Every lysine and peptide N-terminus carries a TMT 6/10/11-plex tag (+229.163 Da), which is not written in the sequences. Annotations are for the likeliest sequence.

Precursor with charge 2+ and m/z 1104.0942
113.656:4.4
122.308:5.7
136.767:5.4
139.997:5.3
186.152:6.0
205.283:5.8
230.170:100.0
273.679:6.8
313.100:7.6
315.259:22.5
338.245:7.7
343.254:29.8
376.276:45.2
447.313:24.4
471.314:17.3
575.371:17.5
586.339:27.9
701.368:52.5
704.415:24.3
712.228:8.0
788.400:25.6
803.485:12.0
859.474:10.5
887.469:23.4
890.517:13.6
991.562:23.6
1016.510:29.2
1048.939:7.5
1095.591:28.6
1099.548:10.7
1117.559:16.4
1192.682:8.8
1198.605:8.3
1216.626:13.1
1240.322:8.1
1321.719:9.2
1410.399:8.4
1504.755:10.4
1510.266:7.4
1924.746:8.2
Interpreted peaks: [(376.28, "y1+ +K"), (447.31, "y2+ +A"), (575.37, "y3+ +Q"), (704.42, "y4+ +E"), (803.49, "y5+ +V"), (890.52, "y6+ +S"), (991.56, "y7+ +T"), (343.25, "b1+ +L"), (471.31, "b2+ +Q"), (586.34, "b3+ +D"), (701.37, "b4+ +D"), (788.40, "b5+ +S"), (887.47, "b6+ +V"), (1016.51, "b7+ +E"), (1117.56, "b8+ +T"), (1216.63, "b9+ +V"), (1099.55, "b8-H2O+"), (315.26, "a1+"), (859.47, "a6+"), (1095.59, "prec-NH3++"), (230.17, "cleaved tag")]
Candidates: {"LQDDSVETVTSVEQAK": 0.99}
Modified residues: only the fixed ones
Chemical formula: C88[13C]8H161N21[15N]2O35
Error: +0.2 ppm
Matched intensity: 80%
Backbone bonds with an ion: 15 of 15
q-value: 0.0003
Order taken from the database: none

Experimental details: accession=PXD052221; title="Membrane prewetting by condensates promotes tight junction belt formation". The specimen is from Canis lupus familiaris. Recorded for this sample: strain: MDCK-II. For digestion, trypsin was used. Analysis was carried out on Orbitrap Fusion Lumos.